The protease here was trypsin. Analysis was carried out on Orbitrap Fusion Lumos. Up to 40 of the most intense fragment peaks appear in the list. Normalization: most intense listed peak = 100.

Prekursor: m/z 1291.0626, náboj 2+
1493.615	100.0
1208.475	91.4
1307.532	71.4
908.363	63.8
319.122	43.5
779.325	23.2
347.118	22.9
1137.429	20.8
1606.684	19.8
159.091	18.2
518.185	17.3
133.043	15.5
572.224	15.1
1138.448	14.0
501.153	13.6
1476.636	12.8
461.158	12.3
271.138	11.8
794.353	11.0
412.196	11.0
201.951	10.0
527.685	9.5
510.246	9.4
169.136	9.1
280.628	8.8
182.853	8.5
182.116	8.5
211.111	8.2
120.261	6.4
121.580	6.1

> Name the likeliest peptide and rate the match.
C[Carbamidomethyl]WNGVATWLWVANDENC[Carbamidomethyl]GIC[Carbamidomethyl]R
Reliability: 99%

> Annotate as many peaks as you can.
133.043 (a1+) | 159.091 (W immonium) | 271.138 (NGV internal) | 319.122 (a2+) | 347.118 (b2+) | 461.158 (b3+) | 501.153 (b4-NH3+) | 518.185 (b4+) | 779.325 (y6+) | 908.363 (y7+) | 1137.429 (y9+) | 1208.475 (y10+) | 1307.532 (y11+) | 1493.615 (y12+) | 1606.684 (y13+)

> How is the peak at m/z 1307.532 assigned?
The ion at m/z 1307.532 is y11+, corresponding to the last 11 residues (VANDENCGICR), charge 1+.